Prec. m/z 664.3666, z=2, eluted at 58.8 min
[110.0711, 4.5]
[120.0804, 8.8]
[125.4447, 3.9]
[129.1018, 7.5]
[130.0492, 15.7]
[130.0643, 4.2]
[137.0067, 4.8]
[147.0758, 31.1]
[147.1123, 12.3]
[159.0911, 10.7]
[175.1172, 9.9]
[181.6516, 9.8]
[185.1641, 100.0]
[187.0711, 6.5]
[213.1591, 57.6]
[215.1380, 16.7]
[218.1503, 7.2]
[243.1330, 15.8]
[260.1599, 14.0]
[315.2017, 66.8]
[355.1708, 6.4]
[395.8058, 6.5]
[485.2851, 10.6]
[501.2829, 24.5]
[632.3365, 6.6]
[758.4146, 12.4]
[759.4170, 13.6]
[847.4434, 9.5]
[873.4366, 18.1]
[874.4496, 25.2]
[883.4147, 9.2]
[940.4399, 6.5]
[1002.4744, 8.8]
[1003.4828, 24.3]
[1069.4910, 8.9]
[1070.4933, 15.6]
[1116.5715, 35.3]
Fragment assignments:
  129.10 y1-H2O
  147.11 y1
  159.09 W immonium
  185.16 a2
  213.16 b2
  215.14 int(LE-CO)
  218.15 y2
  243.13 int(LE)
  315.20 y3
  501.28 y4
  758.41 y7
  873.44 y8
  1002.47 y9
Call: LVLEDGSIWPAK, probability 0.99
PTMs: none
Calculated monoisotopic mass: 1326.7184 Da
Precursor error: +0.2 ppm
Bonds covered: 8 of 11

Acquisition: Sample source (organism): Arabidopsis thaliana. GFP-Trap immunoprecipitation followed by mass spectrometry was used to identify proteins interacting with the GYF1 protein, which regulates FLC mRNA decay and translation and thereby flowering time in Arabidopsis. One-week-old gyf-1 seedlings complemented with pGYF1-GYF1-GFP were compared with wild-type seedlings lacking the GFP fusion, which served as a background control. Sample details: material: seedlings; time: 1 week old; genotype: gyf-1 complemented with pGYF1-GYF1-GFP; treatment: GFP-Trap pull-down; extract: GFP-Trap immunoprecipitate, on-bead digest. Peptides were generated by digestion with trypsin. Fragmentation: HCD; instrument: Orbitrap Eclipse.